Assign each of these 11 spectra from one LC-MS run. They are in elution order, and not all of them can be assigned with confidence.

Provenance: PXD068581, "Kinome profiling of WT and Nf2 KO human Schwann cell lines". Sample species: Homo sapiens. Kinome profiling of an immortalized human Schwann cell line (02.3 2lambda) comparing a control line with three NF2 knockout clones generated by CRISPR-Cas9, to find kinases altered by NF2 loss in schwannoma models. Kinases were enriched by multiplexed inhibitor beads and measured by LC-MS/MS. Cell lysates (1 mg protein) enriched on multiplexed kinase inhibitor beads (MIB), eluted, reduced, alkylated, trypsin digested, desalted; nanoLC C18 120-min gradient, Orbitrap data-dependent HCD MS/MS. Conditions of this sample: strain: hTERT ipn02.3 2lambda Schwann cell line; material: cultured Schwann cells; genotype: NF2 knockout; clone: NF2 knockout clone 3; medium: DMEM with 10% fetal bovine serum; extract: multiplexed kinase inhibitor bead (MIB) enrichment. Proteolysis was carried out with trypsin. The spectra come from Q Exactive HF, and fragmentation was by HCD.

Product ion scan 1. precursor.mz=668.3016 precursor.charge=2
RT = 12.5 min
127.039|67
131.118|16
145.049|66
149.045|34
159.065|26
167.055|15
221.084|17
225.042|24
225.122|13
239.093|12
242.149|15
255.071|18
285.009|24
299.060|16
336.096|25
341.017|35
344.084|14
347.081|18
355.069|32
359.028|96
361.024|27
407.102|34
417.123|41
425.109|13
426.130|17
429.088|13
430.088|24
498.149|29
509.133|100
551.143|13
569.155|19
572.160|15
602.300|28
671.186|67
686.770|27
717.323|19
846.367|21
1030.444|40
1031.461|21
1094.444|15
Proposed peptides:
#1 LQTM[Oxidation]EDQGNQR | likely
Assigned peaks: 1030.444 is y9-CH4SO, 602.300 is y5, 846.367 is y7, 717.323 is y6, 1094.444 is y9, 242.149 is b2, 225.122 is b2-NH3

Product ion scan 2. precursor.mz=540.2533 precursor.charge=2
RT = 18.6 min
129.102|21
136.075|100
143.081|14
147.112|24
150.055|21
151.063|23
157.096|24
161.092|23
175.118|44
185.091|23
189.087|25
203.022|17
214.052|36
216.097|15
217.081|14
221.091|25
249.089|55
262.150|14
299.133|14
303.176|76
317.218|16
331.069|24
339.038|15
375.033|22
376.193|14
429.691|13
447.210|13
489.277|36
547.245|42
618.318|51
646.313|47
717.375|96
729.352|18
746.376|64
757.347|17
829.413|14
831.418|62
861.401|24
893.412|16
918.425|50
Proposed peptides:
#1 TM[Oxidation]NPSSEGLK | likely
Assigned peaks: 717.375 is y7, 831.418 is y8, 249.089 is b2, 147.112 is y1, 185.091 is b2-CH4SO, 129.102 is y1-H2O, 317.218 is y3, 299.133 is b3-CH4SO

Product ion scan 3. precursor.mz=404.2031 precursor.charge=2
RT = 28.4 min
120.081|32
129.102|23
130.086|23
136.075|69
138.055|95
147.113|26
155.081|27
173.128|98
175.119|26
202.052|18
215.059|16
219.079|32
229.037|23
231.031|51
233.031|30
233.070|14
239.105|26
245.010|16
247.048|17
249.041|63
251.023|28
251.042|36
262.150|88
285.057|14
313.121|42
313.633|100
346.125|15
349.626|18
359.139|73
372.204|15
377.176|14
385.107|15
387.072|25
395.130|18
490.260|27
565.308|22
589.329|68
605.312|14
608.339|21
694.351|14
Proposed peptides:
#1 AM[Oxidation]VIDSR | near certain
Assigned peaks: 262.150 is y2, 589.329 is y5, 219.079 is b2, 155.081 is b2-CH4SO, 490.260 is y4, 175.119 is y1, 372.204 is parent-CH4SO++, 377.176 is y3

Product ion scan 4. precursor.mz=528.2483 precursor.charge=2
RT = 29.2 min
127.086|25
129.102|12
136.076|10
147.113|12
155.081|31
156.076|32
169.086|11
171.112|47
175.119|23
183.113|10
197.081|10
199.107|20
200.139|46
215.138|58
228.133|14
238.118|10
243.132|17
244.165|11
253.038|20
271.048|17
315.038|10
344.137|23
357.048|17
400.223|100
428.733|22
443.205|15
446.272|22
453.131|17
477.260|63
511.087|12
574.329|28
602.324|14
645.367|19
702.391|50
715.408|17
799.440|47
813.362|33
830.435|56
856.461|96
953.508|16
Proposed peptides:
#1 LEGGQQVGMH | likely
Assigned peaks: 215.138 is a2, 813.362 is y8, 156.076 is y1, 344.137 is y3, 243.132 is b2, 443.205 is y4

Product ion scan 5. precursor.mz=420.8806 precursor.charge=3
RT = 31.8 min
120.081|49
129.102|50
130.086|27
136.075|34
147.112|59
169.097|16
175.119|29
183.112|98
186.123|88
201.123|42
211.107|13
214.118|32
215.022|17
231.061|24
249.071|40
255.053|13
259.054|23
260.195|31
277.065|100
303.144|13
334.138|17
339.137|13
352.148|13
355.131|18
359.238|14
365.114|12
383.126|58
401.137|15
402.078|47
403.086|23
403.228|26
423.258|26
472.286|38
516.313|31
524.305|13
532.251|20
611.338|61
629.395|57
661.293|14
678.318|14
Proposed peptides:
#1 YRPDEQPSLR | likely
Assigned peaks: 472.286 is y4, 136.075 is Y immonium, 175.119 is y1, 532.251 is b4, 661.293 is b5, 303.144 is b2-NH3

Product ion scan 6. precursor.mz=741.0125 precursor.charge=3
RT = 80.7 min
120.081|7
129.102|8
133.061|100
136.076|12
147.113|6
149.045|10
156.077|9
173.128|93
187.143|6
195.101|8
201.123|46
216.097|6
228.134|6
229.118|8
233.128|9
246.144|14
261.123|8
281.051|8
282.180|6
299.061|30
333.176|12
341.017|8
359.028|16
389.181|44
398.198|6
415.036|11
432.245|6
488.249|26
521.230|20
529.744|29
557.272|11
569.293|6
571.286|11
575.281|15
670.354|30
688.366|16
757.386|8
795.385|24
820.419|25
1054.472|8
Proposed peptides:
#1 ISVEGLHDVMTEDPETGTYK | likely
Assigned peaks: 173.128 is a2, 201.123 is b2, 795.385 is y7, 136.076 is Y immonium, 129.102 is y1-H2O, 1054.472 is y19++, 282.180 is b3-H2O, 398.198 is y7++, 569.293 is y5, 147.113 is y1

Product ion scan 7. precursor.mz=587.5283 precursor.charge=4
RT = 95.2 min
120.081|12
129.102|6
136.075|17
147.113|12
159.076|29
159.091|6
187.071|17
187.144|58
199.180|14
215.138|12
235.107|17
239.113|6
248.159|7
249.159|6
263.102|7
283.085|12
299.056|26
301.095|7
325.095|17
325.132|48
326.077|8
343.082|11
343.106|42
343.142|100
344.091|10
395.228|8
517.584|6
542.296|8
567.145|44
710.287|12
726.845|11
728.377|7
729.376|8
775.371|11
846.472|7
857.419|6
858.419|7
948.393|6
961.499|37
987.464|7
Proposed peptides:
#1 DFYLATSPPDSFLDDHHLTR | toss-up
Assigned peaks: 136.075 is Y immonium, 235.107 is a2, 120.081 is F immonium, 775.371 is y13++, 726.845 is y12++, 263.102 is b2

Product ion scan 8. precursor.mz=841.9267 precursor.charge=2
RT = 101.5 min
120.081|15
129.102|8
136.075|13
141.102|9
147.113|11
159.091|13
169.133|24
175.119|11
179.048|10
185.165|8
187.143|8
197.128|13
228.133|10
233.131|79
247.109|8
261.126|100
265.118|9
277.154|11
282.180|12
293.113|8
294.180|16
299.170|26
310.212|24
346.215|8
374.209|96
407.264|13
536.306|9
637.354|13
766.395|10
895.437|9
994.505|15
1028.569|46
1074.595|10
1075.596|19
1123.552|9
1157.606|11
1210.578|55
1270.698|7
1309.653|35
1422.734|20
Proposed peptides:
#1 M[Oxidation]LLVSEVEETEIFK | near certain
Assigned peaks: 261.126 is b2, 374.209 is b3, 233.131 is a2, 1210.578 is y10, 1309.653 is y11, 310.212 is b3-CH4SO, 1422.734 is y12, 294.180 is y2, 994.505 is y8, 120.081 is F immonium, 637.354 is y5, 197.128 is b2-CH4SO, 407.264 is y3, 147.113 is y1, 277.154 is y2-NH3, 766.395 is y6, 536.306 is y4, 895.437 is y7, 1123.552 is y9, 346.215 is a3, 129.102 is y1-H2O

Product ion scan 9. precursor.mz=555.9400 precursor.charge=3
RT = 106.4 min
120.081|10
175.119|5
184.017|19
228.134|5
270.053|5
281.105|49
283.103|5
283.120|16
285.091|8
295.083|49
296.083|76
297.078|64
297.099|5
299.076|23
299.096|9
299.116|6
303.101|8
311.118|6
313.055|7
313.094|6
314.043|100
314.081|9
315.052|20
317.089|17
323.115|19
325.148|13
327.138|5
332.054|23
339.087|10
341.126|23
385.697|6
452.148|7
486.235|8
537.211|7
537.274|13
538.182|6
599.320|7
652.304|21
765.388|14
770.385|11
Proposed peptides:
#1 M[Oxidation]VS[Dehydrated]AVLNGMLDQSFR | long shot
Assigned peaks: 652.304 is y5, 765.388 is y6, 537.274 is y4, 770.385 is b8, 120.081 is F immonium, 486.235 is b5, 599.320 is b6, 175.119 is y1

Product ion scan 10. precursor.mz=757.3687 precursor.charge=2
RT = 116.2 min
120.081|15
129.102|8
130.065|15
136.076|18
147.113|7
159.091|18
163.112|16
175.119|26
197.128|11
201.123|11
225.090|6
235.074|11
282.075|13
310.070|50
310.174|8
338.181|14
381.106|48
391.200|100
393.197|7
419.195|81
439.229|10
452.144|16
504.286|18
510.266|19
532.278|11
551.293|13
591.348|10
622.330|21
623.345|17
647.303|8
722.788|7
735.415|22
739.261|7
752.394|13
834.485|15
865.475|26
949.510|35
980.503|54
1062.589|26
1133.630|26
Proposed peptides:
#1 C[Trioxidation]SAAALDVLANVYR | very likely
Assigned peaks: 310.070 is b3, 381.106 is b4, 949.510 is y8, 1062.589 is y9, 175.119 is y1, 1133.630 is y10, 735.415 is y6, 622.330 is y5, 136.076 is Y immonium, 452.144 is b5, 834.485 is y7, 338.181 is y2, 551.293 is y4, 282.075 is a3

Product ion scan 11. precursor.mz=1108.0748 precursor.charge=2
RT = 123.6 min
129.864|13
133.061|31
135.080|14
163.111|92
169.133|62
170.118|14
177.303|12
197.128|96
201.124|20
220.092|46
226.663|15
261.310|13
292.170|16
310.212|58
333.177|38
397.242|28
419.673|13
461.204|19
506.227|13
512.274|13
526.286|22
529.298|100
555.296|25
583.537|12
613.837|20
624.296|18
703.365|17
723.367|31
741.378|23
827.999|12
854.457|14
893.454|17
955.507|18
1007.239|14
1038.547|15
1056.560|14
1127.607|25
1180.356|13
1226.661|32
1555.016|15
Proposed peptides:
#1 AVEGPSTVLTTAVMTDLPVISN | very likely
Assigned peaks: 529.298 is y5, 310.212 is int LPV, 220.092 is y2, 333.177 is y3, 1226.661 is b13, 723.367 is b8-H2O, 133.061 is y1, 397.242 is int PVIS, 741.378 is b8, 461.204 is int MTDL, 955.507 is b10, 624.296 is b7-H2O, 1038.547 is b11-H2O, 854.457 is b9, 1056.560 is b11, 512.274 is y5-NH3